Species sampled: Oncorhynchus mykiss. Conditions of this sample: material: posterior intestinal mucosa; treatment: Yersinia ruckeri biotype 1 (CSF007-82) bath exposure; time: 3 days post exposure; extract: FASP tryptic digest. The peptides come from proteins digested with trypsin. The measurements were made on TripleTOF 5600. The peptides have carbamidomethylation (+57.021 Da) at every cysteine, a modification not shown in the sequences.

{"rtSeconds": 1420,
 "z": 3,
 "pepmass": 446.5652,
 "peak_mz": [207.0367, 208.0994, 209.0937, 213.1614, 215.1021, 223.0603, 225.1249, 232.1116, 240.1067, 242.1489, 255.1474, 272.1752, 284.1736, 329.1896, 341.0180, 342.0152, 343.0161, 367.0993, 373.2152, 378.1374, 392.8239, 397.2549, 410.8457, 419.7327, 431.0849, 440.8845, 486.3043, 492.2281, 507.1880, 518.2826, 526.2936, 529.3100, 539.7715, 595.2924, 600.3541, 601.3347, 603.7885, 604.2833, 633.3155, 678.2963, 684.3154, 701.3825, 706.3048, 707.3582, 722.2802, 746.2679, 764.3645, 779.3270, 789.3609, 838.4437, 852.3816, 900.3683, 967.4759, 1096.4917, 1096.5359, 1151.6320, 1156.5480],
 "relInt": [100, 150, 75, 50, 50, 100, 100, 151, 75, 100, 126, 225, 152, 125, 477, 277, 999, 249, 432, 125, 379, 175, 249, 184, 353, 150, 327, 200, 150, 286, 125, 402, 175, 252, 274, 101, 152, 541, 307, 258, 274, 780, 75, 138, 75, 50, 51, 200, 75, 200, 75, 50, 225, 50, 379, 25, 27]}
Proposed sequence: LQEEHTNITPR (prob. 99%)
Mods: none; Calculated monoisotopic mass: 1336.6735 Da; Error: +0.2 ppm; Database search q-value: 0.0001
Peak identities:
b2-NH3: 225.12
b2: 242.15
y2-NH3: 255.15
y2: 272.18
y3: 373.22
y7 2+: 419.73
parent-NH3 3+: 440.88
y4: 486.30
y9-H2O 2+: 539.77
y5: 600.35
y10-H2O 2+: 603.79
y10-NH3 2+: 604.28
y6: 701.38
y7: 838.44
b7: 852.38
y9: 1096.54